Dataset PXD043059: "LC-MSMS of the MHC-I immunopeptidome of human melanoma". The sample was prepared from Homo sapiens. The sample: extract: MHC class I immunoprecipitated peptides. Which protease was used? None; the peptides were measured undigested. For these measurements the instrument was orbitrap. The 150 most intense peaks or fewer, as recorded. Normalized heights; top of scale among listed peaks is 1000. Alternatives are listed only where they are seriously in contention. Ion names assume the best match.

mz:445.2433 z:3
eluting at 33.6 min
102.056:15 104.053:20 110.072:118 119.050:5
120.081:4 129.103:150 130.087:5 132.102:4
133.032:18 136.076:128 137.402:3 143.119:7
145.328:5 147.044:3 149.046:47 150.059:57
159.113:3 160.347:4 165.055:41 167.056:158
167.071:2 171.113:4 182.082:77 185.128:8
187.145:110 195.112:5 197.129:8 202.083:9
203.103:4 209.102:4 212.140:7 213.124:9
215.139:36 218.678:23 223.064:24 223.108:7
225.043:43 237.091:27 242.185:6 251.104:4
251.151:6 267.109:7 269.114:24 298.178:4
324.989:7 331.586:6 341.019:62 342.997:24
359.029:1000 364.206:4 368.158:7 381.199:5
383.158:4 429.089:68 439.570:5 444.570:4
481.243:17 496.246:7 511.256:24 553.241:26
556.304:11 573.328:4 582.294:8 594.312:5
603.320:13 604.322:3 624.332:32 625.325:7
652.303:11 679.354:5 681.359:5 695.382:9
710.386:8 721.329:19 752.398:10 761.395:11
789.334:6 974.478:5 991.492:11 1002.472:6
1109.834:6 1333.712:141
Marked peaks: 102.056 Imm-E; 110.072 Imm-H; 136.076 Imm-Y; 182.082 y1; 212.140 b2-H2O; 213.124 b2-NH3; 251.104 y2-H2O; 269.114 y2; 381.199 y6 2+; 383.158 y3; 439.570 prec-NH3 3+; 496.246 y8 2+; 511.256 y4; 556.304 b5-NH3; 573.328 b5; 594.312 y10-H2O 2+; 603.320 y10 2+; 624.332 y5; 710.386 b6; 761.395 y6; 974.478 y8-NH3; 991.492 y8; 1333.712 prec
Call: KTLTEHLKNSY
Posterior probability: 99%
Theoretical neutral mass: 1332.7038 Da; Mass error: +3.2 ppm; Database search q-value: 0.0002; Protein match: AF4/FMR2 family member 4 (AFF4, Q9UHB7); Position in protein: 1026-1036; Taxon: Homo sapiens; Measured neutral mass: 1332.708 Da; Order not shown by the fragments: T2-L3, T4-E5